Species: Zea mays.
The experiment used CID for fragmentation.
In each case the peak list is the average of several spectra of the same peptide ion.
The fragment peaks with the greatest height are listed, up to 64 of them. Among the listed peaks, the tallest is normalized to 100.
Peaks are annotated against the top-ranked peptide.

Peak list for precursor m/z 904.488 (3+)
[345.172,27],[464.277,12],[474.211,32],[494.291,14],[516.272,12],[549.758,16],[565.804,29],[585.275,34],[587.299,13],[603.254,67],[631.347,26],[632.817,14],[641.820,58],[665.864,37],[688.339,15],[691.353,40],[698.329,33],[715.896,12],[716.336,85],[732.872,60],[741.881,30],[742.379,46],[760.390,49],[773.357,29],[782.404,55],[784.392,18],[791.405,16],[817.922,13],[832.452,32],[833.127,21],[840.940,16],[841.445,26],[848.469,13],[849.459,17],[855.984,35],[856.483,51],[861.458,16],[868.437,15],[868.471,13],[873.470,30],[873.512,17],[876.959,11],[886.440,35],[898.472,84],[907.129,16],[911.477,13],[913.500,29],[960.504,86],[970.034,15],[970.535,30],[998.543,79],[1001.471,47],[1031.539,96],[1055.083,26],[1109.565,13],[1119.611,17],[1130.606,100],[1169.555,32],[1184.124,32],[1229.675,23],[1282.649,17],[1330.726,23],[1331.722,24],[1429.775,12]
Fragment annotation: 494.291 y4 | 631.347 y5 | 760.390 y6 | 873.470 y7 | 960.504 y8 | 1031.539 y9 | 516.272 y9++ | 1130.606 y10 | 565.804 y10++ | 1229.675 y11 | 1330.726 y12 | 665.864 y12++ | 1429.775 y13 | 855.984 y16++ | 913.500 y17++ | 970.034 y18++ | 998.543 y19++ | 1055.083 y20++ | 1119.611 y21++ | 1184.124 y22++ | 832.452 y23+++ | 861.458 y24+++ | 345.172 b3 | 474.211 b4 | 603.254 b5 | 716.336 b6 | 773.357 b7 | 886.440 b8 | 1001.471 b9 | 549.758 b10++ | 1169.555 b11 | 585.275 b11++ | 1282.649 b12 | 641.820 b12++ | 691.353 b13++ | 741.881 b14++ | 791.405 b15++ | 840.940 b16++ | 1109.565 b21++ | 742.379 y6-H2O | 698.329 b6-H2O | 868.437 b8-H2O | 632.817 b12-H2O++ | 732.872 b14-H2O++ | 782.404 b15-H2O++ | 911.477 b18-NH3++ | 688.339 a6 | 898.472 precursor-H2O+++ | 841.445 b16++ M+1 | 856.483 y16++ M+1 | 970.535 y18++ M+1 | 1331.722 y12 M+1
Top candidate: ESKEEIGLDPALVTVVASLEHFLSK
Reliability: 98%
PTMs: none
Order not fixed by the main ion series: F22-K25